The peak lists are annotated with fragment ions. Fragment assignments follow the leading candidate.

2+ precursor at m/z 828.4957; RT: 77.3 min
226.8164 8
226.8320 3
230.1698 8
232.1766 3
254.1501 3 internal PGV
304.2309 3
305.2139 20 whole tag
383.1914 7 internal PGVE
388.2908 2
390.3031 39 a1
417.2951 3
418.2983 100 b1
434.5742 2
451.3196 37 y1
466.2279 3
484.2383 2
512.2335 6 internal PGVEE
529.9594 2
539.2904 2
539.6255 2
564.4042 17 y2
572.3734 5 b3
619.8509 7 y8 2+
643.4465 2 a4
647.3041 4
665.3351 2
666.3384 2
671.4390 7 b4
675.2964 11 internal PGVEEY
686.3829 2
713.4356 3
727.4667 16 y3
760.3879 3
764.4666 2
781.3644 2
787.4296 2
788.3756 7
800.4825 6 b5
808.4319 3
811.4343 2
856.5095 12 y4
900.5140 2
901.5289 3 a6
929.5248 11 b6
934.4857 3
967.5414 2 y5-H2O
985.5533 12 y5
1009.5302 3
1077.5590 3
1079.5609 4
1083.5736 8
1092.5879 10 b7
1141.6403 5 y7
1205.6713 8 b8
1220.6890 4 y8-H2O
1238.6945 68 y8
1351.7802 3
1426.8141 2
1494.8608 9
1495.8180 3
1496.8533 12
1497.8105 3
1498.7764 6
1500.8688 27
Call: [TMTpro]-LPGVEEYIK[TMTpro]
How sure: almost certain
Not ruled out: n/a
Calculated mass: 1654.9791 Da
Precursor error: -1.4 ppm
Bonds covered: 8 of 8
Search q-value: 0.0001

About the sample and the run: Protease used: trypsin. Data were collected on Orbitrap Fusion Lumos.